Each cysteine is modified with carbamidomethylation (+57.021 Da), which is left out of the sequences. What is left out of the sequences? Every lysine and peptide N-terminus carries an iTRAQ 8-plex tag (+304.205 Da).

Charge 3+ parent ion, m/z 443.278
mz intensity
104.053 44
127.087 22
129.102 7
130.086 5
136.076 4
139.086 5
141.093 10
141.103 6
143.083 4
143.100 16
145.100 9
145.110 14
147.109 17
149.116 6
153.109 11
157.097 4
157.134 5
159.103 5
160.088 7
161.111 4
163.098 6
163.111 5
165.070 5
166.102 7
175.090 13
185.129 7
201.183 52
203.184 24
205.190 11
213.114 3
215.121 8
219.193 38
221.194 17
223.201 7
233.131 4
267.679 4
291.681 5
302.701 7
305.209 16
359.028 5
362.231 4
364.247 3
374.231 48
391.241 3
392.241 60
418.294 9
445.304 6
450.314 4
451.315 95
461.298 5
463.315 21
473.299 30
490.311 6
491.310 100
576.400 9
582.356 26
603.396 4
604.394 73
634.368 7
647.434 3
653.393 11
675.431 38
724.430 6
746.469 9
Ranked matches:
* SVLAAMK	0.99
Mods: only the fixed ones
Chemical formula: C45[13C]14H106N14[15N]2O15S
Monoisotopic mass: 1326.8155 Da
Bond coverage: 6 of 6
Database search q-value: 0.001
Interpreted peaks:
104.053: Imm-M
157.134: internal-LA-CO
185.129: internal-LA
291.681: y2(2+)
305.209: tag ion
364.247: a1
392.241: b1
451.315: y1
463.315: a2
473.299: b2-H2O
491.310: b2
576.400: a3
582.356: y2
604.394: b3
647.434: a4
653.393: y3
675.431: b4
724.430: y4
746.469: b5

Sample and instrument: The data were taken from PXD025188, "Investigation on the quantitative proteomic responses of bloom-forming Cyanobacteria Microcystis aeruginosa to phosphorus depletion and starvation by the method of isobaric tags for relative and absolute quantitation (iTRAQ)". The sample is from Microcystis aeruginosa. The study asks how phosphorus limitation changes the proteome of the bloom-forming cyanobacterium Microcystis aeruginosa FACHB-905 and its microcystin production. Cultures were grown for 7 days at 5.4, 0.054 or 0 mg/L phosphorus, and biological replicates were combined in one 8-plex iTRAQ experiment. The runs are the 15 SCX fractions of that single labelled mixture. The sample: strain: FACHB-905; material: cells; medium: BG-11 with varied phosphorus; time: 7 days; mixed conditions: phosphorus 5.4 mg/L (2 replicates), 0.054 mg/L (3 replicates), 0 mg/L (3 replicates); fraction: SCX fraction 7. The digestion used trypsin. Acquisition: HCD on Q Exactive HF.